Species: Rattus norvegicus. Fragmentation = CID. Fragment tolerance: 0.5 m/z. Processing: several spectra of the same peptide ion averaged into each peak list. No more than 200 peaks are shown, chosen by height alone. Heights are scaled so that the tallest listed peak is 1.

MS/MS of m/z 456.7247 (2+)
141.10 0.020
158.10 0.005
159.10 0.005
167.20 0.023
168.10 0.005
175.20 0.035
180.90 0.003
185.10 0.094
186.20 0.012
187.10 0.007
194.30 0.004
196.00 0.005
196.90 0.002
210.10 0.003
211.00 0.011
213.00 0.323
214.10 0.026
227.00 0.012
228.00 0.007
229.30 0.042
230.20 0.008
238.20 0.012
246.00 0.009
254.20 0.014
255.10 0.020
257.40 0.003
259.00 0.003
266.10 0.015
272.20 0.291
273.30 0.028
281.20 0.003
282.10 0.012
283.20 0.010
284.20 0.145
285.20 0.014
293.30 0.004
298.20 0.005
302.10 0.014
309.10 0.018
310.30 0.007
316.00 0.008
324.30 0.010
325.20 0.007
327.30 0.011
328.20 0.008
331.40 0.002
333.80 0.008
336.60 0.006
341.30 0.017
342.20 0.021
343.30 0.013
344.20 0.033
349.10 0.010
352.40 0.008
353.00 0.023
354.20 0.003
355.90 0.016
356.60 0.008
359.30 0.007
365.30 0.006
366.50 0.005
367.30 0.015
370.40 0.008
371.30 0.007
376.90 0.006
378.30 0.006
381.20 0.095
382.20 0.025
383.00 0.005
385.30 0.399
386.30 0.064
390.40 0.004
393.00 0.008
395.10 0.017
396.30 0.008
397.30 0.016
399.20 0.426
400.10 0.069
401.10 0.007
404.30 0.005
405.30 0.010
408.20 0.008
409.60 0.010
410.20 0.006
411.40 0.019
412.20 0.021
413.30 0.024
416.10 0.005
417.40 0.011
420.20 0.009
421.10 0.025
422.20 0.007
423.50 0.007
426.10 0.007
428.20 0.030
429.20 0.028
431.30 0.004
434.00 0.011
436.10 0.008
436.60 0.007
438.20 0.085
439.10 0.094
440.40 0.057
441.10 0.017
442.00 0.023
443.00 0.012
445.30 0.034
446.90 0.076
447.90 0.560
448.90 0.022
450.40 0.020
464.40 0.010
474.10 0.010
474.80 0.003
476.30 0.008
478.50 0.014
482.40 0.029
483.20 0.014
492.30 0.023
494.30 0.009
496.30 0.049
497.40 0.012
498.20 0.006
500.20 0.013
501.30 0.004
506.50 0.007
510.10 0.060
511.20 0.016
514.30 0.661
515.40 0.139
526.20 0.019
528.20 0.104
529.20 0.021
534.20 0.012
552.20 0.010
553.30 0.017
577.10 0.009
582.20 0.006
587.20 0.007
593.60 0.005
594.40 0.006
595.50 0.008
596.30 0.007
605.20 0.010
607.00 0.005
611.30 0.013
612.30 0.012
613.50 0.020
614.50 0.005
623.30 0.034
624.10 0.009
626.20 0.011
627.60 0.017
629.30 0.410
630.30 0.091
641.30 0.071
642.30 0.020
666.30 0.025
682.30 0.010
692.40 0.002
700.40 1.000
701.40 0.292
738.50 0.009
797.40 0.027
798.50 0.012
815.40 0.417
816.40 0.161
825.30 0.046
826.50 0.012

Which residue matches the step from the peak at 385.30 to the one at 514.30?
The two peaks differ by 129.00; this matches glutamate (E), residue mass 129.04.

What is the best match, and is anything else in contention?
PDADELPR (99%)

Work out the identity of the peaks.
175.20 y1; 272.20 y2; 385.30 y3; 514.30 y4; 629.30 y5; 700.40 y6; 815.40 y7; 213.00 b2; 284.20 b3; 399.20 b4; 528.20 b5; 641.30 b6; 496.30 y4-H2O; 797.40 y7-H2O; 381.20 b4-H2O; 623.30 b6-H2O; 185.10 a2; 447.90 p-H2O(2+); 382.20 b4-H2O isotope; 386.30 y3 isotope; 400.10 b4 isotope; 497.40 y4-H2O isotope; 515.40 y4 isotope; 529.20 b5 isotope; 630.30 y5 isotope; 642.30 b6 isotope; 701.40 y6 isotope; 798.50 y7-H2O isotope; 816.40 y7 isotope

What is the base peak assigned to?
m/z 700.40 is assigned as y6, that is, the last 6 residues (ADELPR), charge 1+.